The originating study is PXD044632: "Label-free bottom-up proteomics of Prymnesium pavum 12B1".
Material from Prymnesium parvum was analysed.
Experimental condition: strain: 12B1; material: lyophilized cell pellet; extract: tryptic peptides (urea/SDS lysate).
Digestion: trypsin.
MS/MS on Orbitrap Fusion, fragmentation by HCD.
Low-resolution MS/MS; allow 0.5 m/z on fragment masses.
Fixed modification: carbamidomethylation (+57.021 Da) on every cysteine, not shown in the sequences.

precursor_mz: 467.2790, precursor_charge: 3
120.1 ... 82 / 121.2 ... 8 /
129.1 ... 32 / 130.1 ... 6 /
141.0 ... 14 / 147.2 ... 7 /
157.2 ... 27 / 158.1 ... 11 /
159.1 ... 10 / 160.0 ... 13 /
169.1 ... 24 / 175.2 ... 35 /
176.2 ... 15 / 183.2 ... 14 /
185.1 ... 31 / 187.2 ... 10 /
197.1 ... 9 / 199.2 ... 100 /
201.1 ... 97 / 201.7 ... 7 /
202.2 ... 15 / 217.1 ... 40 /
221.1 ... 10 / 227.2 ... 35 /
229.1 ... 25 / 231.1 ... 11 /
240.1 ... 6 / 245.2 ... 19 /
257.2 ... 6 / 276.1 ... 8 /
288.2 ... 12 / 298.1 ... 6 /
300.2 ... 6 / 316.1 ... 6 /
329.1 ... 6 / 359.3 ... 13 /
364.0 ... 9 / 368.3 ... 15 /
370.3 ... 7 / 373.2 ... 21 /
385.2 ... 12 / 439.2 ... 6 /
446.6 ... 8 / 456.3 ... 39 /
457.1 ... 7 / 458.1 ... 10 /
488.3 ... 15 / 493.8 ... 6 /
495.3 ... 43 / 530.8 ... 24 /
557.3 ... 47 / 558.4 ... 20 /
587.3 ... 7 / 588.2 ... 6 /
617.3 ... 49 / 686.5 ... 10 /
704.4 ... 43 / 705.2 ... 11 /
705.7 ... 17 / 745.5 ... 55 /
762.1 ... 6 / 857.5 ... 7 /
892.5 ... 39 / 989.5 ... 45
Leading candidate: LLLAPFKEEALR
Reliability: 99%
Competing matches: n/a
Formula: C66H110N16O17; Monoisotopic mass: 1398.8235 Da; Precursor mass error: -5.9 ppm; Matched intensity: 48%; Backbone bonds with an ion: 10 of 11; Source protein: Uncharacterized protein (AB1Y20_012243, A0AB34IP83); Position in protein: 2348-2359; Organism: Prymnesium parvum; Observed mass: 1398.815 Da; Stretches of unproven order: none
Peak assignments: y1 = 175.2, y2 = 288.2, y3 = 359.3, y4 = 488.3, y5 = 617.3, y6 = 745.5, y6^2+ = 373.2, y7 = 892.5, y7^2+ = 446.6, y8 = 989.5, y8^2+ = 495.3, y9^2+ = 530.8, y10^2+ = 587.3, b2 = 227.2, b10^2+ = 557.3, y1-H2O = 157.2, a2 = 199.2, imm F = 120.1